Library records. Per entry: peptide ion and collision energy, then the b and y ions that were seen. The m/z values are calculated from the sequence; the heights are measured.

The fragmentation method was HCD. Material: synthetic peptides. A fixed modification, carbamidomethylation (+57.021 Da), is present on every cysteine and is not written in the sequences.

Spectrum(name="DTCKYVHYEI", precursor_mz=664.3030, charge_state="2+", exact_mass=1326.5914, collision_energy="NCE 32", mz_array=[132.102,217.082,261.145,330.671,377.113,424.208,452.703,476.250,505.208,534.234,556.266,561.267,598.756,606.790,660.335,668.271,767.339,823.398,904.398,951.493,1067.462,1111.524], intensity_array=[1057,2033,912,116,1066,1324,9999,184,773,2746,1892,4177,5107,1357,1299,2134,3757,1842,4274,1317,758,747], ann=["y_1","b_2","y_2","y_5²⁺","b_3","y_3","b_7²⁺","y_7²⁺","b_4","b_8²⁺","y_8²⁺","y_4","b_9²⁺","y_9²⁺","y_5","b_5","b_6","y_6","b_7","y_7","b_8","y_8"])

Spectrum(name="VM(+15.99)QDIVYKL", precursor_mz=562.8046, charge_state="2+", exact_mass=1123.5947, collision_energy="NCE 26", mz_array=[132.102,247.111,260.197,375.170,423.260,439.753,490.197,497.257,513.270,522.329,603.281,635.413,702.349,750.440,865.412,878.498,993.507,1025.534], intensity_array=[319,4638,5351,914,3977,164,1587,382,4494,2223,3100,1235,3003,2035,2153,9999,249,2444], ann=["y_1","b_2","y_2","b_3","y_3","y_7²⁺","b_4","b_8²⁺","y_8²⁺","y_4","b_5","y_5","b_6","y_6","b_7","y_7","b_8","y_8"])

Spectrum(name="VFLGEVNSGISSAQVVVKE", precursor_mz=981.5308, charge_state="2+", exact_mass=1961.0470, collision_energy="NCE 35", mz_array=[247.144,276.155,360.228,375.224,417.250,474.292,546.292,573.361,701.419,772.456,946.520,1116.626,1203.658,1317.701,1416.769], intensity_array=[9999,8481,1279,3444,698,2817,1229,1075,959,829,1715,1495,867,1517,877], ann=["b_2","y_2","b_3","y_3","b_4","y_4","b_5","y_5","y_6","y_7","y_9","y_11","y_12","y_13","y_14"])

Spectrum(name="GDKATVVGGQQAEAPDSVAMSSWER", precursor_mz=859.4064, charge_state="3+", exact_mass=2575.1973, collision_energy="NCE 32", mz_array=[175.119,372.188,473.235,490.241,521.270,572.304,577.273,632.785,664.305,668.304,671.372,728.394,795.345,866.383,913.474,965.451,1041.532,1052.483,1052.492,1112.569,1167.510,1241.612,1264.563,1312.649,1335.600,1464.642,1535.679], intensity_array=[2549,657,876,720,347,1455,1273,1643,3247,305,1929,381,3811,8031,698,1896,791,4255,4255,384,2160,456,9999,1443,2245,914,517], ann=["y_1","b_4","b_5","y_3","b_11²⁺","b_6","y_4","y_11²⁺","y_5","y_12²⁺","b_7","b_8","y_6","y_7","b_10","y_8","b_11","y_9","y_20²⁺","b_12","y_10","b_13","y_11","b_14","y_12","y_13","y_14"])

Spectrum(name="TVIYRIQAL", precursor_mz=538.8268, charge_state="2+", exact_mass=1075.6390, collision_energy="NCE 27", mz_array=[132.102,201.123,203.139,314.207,331.198,437.761,438.769,473.279,600.383,633.372,746.456,763.446,874.515,876.530,945.552,975.599], intensity_array=[658,3747,773,347,107,58,386,108,620,315,546,3440,978,9999,384,160], ann=["y_1","b_2","y_2","b_3","y_3","b_7²⁺","y_7²⁺","b_8²⁺","y_5","b_5","b_6","y_6","b_7","y_7","b_8","y_8"])

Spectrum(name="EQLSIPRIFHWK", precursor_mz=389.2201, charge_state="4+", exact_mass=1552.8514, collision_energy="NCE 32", mz_array=[147.113,235.629,258.108,309.163,328.524,333.192,443.756,470.251,492.282,548.824,592.340,617.319,730.404,983.557], intensity_array=[1673,63,230,95,974,3047,183,502,9999,1091,3278,227,112,806], ann=["y_1","y_3²⁺","b_2","y_4²⁺","y_7³⁺","y_2","y_6²⁺","y_3","y_7²⁺","y_8²⁺","y_9²⁺","y_4","y_5","y_7"])

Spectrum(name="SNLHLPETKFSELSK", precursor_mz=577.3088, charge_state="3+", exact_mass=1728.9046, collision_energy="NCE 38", mz_array=[147.113,202.082,234.145,315.166,347.229,419.737,452.225,470.261,476.271,563.304,565.309,583.309,639.851,710.372,791.405,792.407,838.467,892.452,939.515,1165.610,1278.694], intensity_array=[4333,8793,7167,1055,2412,448,9774,937,1153,4687,8188,2707,394,9999,1555,450,1361,415,1736,4423,489], ann=["y_1","b_2","y_2","b_3","y_3","y_7²⁺","b_4","y_8²⁺","y_4","y_5","b_5","y_10²⁺","y_11²⁺","y_6","b_7","b_14²⁺","y_7","b_8","y_8","y_10","y_11"])